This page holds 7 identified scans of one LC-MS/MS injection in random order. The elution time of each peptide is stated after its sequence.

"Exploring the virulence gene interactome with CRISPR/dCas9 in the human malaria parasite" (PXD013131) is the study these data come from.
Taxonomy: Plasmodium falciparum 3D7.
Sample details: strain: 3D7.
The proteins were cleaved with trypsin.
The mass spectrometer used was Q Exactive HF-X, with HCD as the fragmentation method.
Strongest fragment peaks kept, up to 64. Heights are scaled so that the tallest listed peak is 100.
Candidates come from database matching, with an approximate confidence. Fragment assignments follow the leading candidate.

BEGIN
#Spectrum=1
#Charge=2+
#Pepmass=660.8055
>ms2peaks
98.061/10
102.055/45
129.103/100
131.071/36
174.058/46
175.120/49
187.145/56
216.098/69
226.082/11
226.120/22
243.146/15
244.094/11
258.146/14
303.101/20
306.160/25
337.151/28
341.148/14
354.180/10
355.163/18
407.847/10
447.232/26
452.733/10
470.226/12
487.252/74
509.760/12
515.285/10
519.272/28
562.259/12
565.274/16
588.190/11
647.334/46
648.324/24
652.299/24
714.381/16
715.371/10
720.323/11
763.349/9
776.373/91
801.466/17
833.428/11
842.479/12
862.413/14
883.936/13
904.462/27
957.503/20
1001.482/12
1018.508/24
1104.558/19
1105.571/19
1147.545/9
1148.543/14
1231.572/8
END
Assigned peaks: y1 175.120, y2 306.160, y4 519.272, y5 647.334, y6 776.373, y7 904.462, y7++ 452.733, y8 1018.508, y8++ 509.760, y9 1147.545, b1 174.058, b2 303.101, y8-NH3 1001.482, y9-H2O++ 565.274, precursor-NH3++ 652.299, Imm-E 102.055
Proposed sequence: [+42.0106]-MENKEQNVMR [99%]
Recorded at 32.7 min

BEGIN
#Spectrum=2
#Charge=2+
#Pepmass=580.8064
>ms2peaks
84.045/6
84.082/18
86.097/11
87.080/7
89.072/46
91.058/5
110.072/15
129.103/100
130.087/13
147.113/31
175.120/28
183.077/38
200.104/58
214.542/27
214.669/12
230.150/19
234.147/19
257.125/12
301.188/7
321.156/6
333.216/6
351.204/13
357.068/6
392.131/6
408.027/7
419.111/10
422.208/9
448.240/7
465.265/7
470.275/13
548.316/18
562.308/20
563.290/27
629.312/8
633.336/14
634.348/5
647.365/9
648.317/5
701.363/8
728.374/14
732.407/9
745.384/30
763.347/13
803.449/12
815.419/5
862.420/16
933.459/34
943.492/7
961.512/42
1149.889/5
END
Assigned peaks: y1 147.113, y2 234.147, y3 333.216, y4 470.275, y5 633.336, y6 732.407, y7 803.449, y9 961.512, b2 200.104, b3 257.125, y1-H2O 129.103, y1-NH3 130.087, y9-H2O 943.492, b2-NH3 183.077, Imm-Q-NH3 84.045, Imm-K-NH3 84.082, Imm-H 110.072
Proposed sequence: AQGTAVYHVSK [99%]
Recorded at 21.4 min

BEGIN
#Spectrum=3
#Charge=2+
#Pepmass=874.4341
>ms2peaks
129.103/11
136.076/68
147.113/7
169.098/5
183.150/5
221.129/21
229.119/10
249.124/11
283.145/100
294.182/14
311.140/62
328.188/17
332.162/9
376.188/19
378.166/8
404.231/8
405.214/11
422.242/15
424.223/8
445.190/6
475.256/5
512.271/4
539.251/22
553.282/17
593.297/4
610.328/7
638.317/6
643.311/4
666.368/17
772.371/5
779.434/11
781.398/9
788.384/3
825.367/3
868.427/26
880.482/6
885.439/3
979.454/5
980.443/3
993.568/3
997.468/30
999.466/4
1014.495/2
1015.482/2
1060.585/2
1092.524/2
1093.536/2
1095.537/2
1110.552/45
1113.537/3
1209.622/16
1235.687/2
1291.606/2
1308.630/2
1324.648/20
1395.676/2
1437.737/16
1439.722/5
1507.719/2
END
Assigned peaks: y1 147.113, y2 294.182, y3 422.242, y4 553.282, y5 666.368, y6 781.398, y7 868.427, y8 997.468, y9 1110.552, y10 1209.622, y11 1324.648, y12 1437.737, b2 311.140, b3 424.223, b4 539.251, b5 638.317, y1-H2O 129.103, y3-H2O 404.231, y3-NH3 405.214, y8-H2O 979.454, y8-NH3 980.443, y9-NH3 1093.536, b11-H2O 1308.630, a2 283.145, a5 610.328, internal LD 229.119, internal LDV 328.188, internal FLD 376.188, internal FLDV 475.256, Imm-Y 136.076
Proposed sequence: YFLDVLESDLMQFK [99%]
Recorded at 105.9 min

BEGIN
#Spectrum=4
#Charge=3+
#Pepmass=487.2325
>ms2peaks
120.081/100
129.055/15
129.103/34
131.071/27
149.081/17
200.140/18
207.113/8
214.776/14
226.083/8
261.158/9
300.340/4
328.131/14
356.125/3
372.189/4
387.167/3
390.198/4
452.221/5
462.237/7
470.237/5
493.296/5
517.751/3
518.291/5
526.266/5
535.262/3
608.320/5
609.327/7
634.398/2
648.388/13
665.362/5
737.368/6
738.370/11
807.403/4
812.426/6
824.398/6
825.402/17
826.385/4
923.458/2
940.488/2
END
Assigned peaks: y2 261.158, y3 390.198, y4 518.291, y5 665.362, y6 812.426, y7 940.488, y8++ 535.262, y1-H2O 129.103, y3-H2O 372.189, y7-NH3 923.458, y7-NH3++ 462.237, y8-H2O++ 526.266, b2-H2O 226.083, Imm-F 120.081
Proposed sequence: ENFEQFFKENK [99%]
Recorded at 52.0 min

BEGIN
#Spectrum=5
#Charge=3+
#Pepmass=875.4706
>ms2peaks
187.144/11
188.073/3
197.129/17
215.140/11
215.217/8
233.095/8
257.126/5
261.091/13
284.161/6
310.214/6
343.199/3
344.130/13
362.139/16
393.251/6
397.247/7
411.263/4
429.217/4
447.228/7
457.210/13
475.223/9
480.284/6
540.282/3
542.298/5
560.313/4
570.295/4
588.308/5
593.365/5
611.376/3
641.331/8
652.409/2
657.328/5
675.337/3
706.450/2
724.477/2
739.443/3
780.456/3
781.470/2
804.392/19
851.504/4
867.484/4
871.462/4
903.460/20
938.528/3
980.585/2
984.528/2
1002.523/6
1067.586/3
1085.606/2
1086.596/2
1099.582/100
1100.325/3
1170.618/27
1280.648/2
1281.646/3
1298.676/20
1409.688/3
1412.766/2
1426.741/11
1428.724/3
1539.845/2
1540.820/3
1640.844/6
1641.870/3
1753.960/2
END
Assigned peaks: y4 540.282, y5 641.331, y6 804.392, y7 903.460, y8 1002.523, y9 1099.582, y10 1170.618, y11 1298.676, y12 1426.741, y15 1753.960, b2 261.091, b3 362.139, b4 475.223, b5 588.308, b6 675.337, b8 871.462, b10 1085.606, y11-NH3 1281.646, b3-H2O 344.130, b4-H2O 457.210, b5-H2O 570.295, b6-H2O 657.328, b10-H2O 1067.586, a2 233.095, a4 447.228, a5 560.313, internal TI-CO 187.144, internal PV 197.129, internal TI 215.140, internal QQ 257.126, internal SPV 284.161, internal PVI 310.214, internal TLQ 343.199, internal ISPV 397.247, internal IISP 411.263, internal PVITLQ 652.409
Proposed sequence: METIISPVITLQQAPVVYTTTYR [99%]
Recorded at 92.1 min

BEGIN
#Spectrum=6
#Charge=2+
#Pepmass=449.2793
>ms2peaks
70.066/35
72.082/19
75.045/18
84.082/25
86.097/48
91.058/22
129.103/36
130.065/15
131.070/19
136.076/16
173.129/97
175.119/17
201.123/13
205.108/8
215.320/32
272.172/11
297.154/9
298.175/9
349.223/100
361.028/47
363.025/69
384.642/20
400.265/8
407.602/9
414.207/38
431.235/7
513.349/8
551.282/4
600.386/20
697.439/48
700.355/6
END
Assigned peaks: y1 175.119, y2 272.172, y3 400.265, y4 513.349, y5 600.386, y6 697.439, y6++ 349.223, b2 201.123, b3 298.175, a2 173.129, Imm-P 70.066, Imm-K-NH3 84.082, Imm-L/I 86.097
Proposed sequence: SIPSLKPR [99%]
Recorded at 28.0 min

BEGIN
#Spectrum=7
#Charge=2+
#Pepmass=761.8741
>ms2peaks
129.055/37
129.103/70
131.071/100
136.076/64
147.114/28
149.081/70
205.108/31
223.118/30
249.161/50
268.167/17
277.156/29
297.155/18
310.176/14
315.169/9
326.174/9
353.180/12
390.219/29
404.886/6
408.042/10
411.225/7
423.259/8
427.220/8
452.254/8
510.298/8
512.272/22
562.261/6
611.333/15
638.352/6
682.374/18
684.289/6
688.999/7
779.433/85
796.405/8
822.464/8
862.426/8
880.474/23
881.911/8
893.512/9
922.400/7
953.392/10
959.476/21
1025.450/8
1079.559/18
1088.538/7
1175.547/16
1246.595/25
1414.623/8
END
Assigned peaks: y1 147.114, y3 423.259, y4 510.298, y5 638.352, y8 959.476, y9 1088.538, y10 1175.547, y11 1246.595, b2 277.156, y1-H2O 129.103, a2 249.161, Imm-Y 136.076
Proposed sequence: LYASEGTYQSYLK [98%]
Recorded at 52.9 min